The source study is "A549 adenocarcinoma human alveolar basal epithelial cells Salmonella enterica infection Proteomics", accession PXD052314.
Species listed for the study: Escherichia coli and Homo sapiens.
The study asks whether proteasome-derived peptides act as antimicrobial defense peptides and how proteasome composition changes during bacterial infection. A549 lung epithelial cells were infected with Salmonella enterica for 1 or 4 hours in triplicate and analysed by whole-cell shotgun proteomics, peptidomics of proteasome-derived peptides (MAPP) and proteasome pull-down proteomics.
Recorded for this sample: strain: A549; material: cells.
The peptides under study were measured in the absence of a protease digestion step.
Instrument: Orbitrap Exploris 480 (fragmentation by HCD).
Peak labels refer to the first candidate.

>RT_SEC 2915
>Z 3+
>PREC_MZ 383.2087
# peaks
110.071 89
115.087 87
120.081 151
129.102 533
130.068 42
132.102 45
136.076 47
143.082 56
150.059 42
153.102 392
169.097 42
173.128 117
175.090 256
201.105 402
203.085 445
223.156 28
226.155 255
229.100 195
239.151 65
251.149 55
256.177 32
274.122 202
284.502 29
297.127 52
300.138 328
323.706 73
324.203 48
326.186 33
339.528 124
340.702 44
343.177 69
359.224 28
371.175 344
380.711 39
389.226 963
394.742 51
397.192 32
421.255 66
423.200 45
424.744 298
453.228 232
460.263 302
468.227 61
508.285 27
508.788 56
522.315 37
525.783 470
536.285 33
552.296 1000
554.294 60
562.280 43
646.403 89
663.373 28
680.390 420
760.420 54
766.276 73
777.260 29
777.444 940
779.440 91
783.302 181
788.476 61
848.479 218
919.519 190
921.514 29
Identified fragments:
mz,ion
150.059,y_1+
297.127,y_2+
453.228,y_3+
552.296,y_4+
680.390,y_5+
340.702,y_5++
777.444,y_6+
389.226,y_6++
848.479,y_7+
424.744,y_7++
919.519,y_8+
460.263,y_8++
525.783,y_9++
229.100,b_2+
300.138,b_3+
371.175,b_4+
468.227,b_5+
760.420,y_6-NH3+
380.711,y_6-NH3++
201.105,a_2+
343.177,a_4+
115.087,int(AA-CO)
143.082,int(AA)
169.097,int(AP)
175.090,int(MA-CO)
203.085,int(MA)
226.155,int(PK)
256.177,int(VR)
274.122,int(MAA)
120.081,immonium F
Possible identities:
1) PMAAPKVRFM 99%
Modifications: none; Molecular formula: C52H86N14O11S2; Precursor neutral mass: 1146.604 Da; Order not fixed by the main ion series: none